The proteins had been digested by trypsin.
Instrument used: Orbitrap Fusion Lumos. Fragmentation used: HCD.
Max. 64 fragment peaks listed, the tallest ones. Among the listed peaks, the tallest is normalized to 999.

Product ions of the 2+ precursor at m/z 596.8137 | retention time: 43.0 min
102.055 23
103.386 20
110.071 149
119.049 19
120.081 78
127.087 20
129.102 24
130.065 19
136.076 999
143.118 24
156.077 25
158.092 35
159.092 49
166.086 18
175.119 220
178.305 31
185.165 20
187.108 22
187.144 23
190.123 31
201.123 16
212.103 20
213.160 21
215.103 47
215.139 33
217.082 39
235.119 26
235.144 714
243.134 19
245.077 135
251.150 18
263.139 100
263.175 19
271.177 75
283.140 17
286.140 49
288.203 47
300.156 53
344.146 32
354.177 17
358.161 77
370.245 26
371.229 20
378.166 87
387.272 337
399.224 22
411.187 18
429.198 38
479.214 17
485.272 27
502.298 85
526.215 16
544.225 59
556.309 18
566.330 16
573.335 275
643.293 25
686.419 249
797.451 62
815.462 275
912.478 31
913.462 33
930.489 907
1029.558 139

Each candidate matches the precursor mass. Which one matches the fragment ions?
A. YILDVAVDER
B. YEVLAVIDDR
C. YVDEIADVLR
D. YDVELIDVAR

C: YVDEIADVLR. The b and y ion matches total 2 for A, 2 for B, 11 for C and 6 for D.

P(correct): 99%
Fragment ions: 175.119 = y1 +R; 288.203 = y2 +L; 387.272 = y3 +V; 502.298 = y4 +D; 573.335 = y5 +A; 686.419 = y6 +I; 815.462 = y7 +E; 930.489 = y8 +D; 1029.558 = y9 +V; 263.139 = b2 +YV; 378.166 = b3 +D; 158.092 = y1-NH3; 271.177 = y2-NH3; 370.245 = y3-NH3; 485.272 = y4-NH3; 556.309 = y5-NH3; 797.451 = y7-H2O; 912.478 = y8-H2O; 913.462 = y8-NH3; 235.144 = a2; 185.165 = int(VL-CO); 187.108 = int(VD-CO); 213.160 = int(VL); 215.103 = int(VD); 215.139 = int(EI-CO); 217.082 = int(DE-CO); 243.134 = int(EI); 245.077 = int(DE); 286.140 = int(ADV); 300.156 = int(IAD); 344.146 = int(VDE); 358.161 = int(DEI); 399.224 = int(IADV); 429.198 = int(DEIA); 102.055 = imm E; 136.076 = imm Y